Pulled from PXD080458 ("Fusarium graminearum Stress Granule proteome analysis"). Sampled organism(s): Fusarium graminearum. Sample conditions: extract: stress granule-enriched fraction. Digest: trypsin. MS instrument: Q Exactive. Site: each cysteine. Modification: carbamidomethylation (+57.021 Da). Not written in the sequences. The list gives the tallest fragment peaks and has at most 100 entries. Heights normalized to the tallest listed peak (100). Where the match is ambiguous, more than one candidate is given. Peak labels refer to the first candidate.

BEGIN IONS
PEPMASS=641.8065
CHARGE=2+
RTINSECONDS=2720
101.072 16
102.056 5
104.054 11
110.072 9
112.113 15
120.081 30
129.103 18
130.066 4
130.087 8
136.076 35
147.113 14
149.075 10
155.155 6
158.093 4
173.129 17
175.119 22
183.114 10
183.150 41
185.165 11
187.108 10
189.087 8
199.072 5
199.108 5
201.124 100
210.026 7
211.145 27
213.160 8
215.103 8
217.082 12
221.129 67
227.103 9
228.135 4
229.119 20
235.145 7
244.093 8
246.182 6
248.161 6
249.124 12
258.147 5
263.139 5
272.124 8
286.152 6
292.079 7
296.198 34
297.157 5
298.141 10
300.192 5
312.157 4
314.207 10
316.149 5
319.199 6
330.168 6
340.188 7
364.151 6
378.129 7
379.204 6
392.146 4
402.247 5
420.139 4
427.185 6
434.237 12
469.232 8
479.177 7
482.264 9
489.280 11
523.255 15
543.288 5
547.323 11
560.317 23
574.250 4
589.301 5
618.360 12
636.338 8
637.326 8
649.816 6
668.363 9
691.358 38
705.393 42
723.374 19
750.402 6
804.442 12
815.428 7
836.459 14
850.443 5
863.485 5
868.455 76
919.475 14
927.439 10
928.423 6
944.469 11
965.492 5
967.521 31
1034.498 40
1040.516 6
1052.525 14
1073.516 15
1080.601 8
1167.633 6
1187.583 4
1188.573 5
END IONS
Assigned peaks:
- 175.119: y1+ +R
- 402.247: y3+ +VQ
- 489.280: y4+ +S
- 560.317: y5+ +A
- 691.358: y6+ +M
- 804.442: y7+ +L
- 919.475: y8+ +D
- 1034.498: y9+ +D
- 249.124: b2+ +TF
- 364.151: b3+ +D
- 479.177: b4+ +D
- 158.093: y1-NH3+
- 286.152: y2-NH3+
- 543.288: y5-NH3+
- 574.250: b5-H2O+
- 221.129: a2+
- 258.147: int(ASV)
- 378.129: int(FDD)
- 101.072: immonium Q
- 104.054: immonium M
- 120.081: immonium F
Proposed sequence: TFDDLMASVQR
P(correct): 99%
Could also be: none close
Calculated mass: 1281.6023 Da; Matched intensity: 26%; Bond coverage: 8 of 10; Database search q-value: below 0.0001; Source protein: FAR1 domain-containing protein (FUG_LOCUS416532, A0A4V6J905); Protein positions: 19-29; Protein's organism: Gibberella zeae; Precursor neutral mass: 1281.598 Da
Another precursor seems to contribute: LSIVYSALGTTR/2 at m/z 640.86, with b2+ 201.124, b3+ 314.207, y4+ 434.237, y5+ 547.323, y6+ 618.360, y7+ 705.393, y8+ 868.455, y9+ 967.521, y10+ 1080.601, y11+ 1167.633